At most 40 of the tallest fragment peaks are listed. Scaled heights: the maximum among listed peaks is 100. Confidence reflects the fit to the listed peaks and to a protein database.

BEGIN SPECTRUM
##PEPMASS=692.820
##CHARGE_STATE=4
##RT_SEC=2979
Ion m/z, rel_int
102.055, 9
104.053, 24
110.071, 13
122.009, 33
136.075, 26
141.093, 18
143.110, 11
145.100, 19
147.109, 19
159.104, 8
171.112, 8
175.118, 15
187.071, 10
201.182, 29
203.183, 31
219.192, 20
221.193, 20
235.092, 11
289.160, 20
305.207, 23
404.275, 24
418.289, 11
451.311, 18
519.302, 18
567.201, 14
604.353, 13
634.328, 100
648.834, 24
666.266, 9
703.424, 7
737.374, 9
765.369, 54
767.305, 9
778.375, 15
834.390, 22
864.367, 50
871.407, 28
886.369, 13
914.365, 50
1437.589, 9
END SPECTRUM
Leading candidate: [iTRAQ8plex]-VDDMC[Methylthio]IGEGSDK[iTRAQ8plex]PTVC[Methylthio]ENR [very strong, 99%]
Monoisotopic mass: 2767.2569 Da; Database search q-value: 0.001
Fragment annotation: 102.055 is immonium E; 104.053 is immonium M; 171.112 is int(IG); 175.118 is y(1); 187.071 is int(GE); 289.160 is y(2); 404.275 is b(1); 519.302 is b(2); 567.201 is y(4); 634.328 is b(3); 648.834 is y(8)++; 666.266 is y(5); 737.374 is a(4); 765.369 is b(4); 767.305 is y(6); 778.375 is y(11)++; 834.390 is y(12)-NH3++; 864.367 is y(7); 871.407 is y(13)++; 886.369 is a(5); 914.365 is b(5)

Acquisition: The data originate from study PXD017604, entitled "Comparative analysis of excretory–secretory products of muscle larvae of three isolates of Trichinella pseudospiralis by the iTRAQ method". Sample organism: Trichinella pseudospiralis. ES proteins digested enzymatically, labelled with iTRAQ (113/117 USA, 114/118 AUS, 115/119 RUS), pooled and fractionated; LC-MS/MS on Q Exactive. Conditions of this sample: material: excretory-secretory products of muscle larvae; time: muscle larva stage; isolates mixed: USA, Australia, Russia (2 channels each). Cleavage enzyme: trypsin. Tandem mass spectra were obtained on Q Exactive.